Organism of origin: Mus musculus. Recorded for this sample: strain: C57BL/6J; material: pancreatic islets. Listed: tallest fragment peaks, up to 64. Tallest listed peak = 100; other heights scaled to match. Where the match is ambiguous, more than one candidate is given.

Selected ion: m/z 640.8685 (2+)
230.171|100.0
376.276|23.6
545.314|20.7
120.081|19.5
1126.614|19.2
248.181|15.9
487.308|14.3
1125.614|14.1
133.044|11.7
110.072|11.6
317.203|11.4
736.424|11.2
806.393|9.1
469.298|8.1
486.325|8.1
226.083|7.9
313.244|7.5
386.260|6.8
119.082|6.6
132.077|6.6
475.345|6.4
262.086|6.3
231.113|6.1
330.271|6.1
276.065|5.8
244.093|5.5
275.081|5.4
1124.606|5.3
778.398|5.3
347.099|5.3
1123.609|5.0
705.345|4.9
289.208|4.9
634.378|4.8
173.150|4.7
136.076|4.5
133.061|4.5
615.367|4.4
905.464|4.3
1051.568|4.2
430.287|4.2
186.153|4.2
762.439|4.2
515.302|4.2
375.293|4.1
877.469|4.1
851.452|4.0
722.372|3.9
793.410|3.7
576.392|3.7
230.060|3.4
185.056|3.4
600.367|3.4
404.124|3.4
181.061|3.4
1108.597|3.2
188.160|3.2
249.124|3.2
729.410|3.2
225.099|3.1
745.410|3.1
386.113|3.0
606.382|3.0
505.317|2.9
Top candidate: [TMT6plex]-SLN[Deamidated]C[Carbamidomethyl]TVK[TMT6plex] (near certain, 99%)
Mods: a TMT 6/10/11-plex tag on the N-terminus, deamidation on N3, carbamidomethylation on C4 and a TMT 6/10/11-plex tag on K7; Theoretical neutral mass: 1279.7212 Da; Source protein: UDP-glucuronosyltransferase 1A9 (Ugt1a9, Q62452); Protein positions: 67-73; Organism: Mus musculus; Precursor neutral mass: 1279.722 Da
Labelled peaks: 133.044 = Imm-C(cam) | 230.171 = cleaved tag | 289.208 = a1 | 317.203 = b1 | 376.276 = y1 | 430.287 = b2 | 475.345 = y2 | 545.314 = b3 | 576.392 = y3 | 705.345 = b4 | 736.424 = y4 | 778.398 = a5 | 806.393 = b5 | 851.452 = y5 | 877.469 = a6 | 905.464 = b6